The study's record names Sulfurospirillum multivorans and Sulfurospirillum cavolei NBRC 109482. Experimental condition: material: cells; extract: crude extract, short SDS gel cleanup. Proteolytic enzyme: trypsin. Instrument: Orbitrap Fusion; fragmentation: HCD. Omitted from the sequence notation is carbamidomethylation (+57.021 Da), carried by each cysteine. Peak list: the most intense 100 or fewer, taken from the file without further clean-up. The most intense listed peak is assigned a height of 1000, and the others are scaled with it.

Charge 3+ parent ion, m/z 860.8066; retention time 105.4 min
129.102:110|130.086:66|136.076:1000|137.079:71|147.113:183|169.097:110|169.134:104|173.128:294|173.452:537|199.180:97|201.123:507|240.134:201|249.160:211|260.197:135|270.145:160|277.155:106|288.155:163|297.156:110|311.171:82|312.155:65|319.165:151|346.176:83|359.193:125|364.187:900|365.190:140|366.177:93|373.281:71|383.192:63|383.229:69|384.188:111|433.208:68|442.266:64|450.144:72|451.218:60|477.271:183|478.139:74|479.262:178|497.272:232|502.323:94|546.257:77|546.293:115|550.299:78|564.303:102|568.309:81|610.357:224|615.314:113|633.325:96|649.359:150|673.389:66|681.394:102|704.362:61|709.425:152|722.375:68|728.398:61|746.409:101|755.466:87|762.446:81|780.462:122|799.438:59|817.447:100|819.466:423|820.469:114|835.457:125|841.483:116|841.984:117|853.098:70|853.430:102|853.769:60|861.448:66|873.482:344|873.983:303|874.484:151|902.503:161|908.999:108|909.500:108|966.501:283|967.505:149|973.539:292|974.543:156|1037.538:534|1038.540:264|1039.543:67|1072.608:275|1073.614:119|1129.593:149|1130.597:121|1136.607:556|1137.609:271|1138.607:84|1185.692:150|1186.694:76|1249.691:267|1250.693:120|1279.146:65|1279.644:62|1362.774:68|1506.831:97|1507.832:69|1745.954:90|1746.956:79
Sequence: SLYISSLAPAAGSLIVAM[+15.9949]GIM[+15.9949]ELLK
Reliability: almost certain
Theoretical neutral mass: 2579.3954 Da | Mass error: +1.0 ppm | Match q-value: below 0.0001 | Precursor neutral mass: 2579.398 Da
Fragment matches: Imm-Y (136.076), b(3) (364.187), y(10) (1136.607), y(9) (1037.538), b(2) (201.123), y(7) (819.466), y(17)^2 (873.482), y(17)^2 iso1 (873.983), a(2) (173.128), y(9)-CH4SO (973.539), y(8) (966.501), y(10)-CH4SO (1072.608), y(10) iso1 (1137.609), y(11) (1249.691), y(9) iso1 (1038.540), internal PAAGSL (497.272), internal LY-CO (249.160), internal APA (240.134), y(1) (147.113), b(4) (477.271), internal ISS (288.155), y(8)-CH4SO (902.503), internal ISS-H2O (270.145), y(9)-CH4SO iso1 (974.543), y(17)^2 iso2 (874.484), y(11)-CH4SO (1185.692), y(5) (649.359), y(8) iso1 (967.505), b(3) iso1 (365.190), y(2) (260.197), internal SSLA (359.193), b(8) (835.457), y(11) iso1 (1250.693), y(10)-CH4SO iso1 (1073.614), y(17)-CH4SO^2 iso1 (841.984), y(17)-CH4SO^2 (841.483), b(5)-H2O (546.293), y(7) iso1 (820.469), internal PAAGS (384.188), y(1)-H2O (129.102), internal PAAG (297.156), internal AP (169.097), y(18)^2 iso1 (909.500), y(18)^2 (908.999), internal LY (277.155), b(5) (564.303), b(7)-H2O (746.409), b(8)-H2O (817.447), y(14) (1506.831), b(6)-H2O (633.325), y(4) (502.323), y(17) (1745.954), y(7)-CH4SO (755.466), y(10) iso2 (1138.607), b(3)-H2O (346.176), internal APAA (311.171), y(6) (762.446), y(17) iso1 (1746.956), y(11)-CH4SO iso1 (1186.694), y(3) (373.281), Imm-Y iso1 (137.079), y(14) iso1 (1507.832), y(12) (1362.774), y(9) iso2 (1039.543), y(1)-NH3 (130.086), internal YISS (451.218)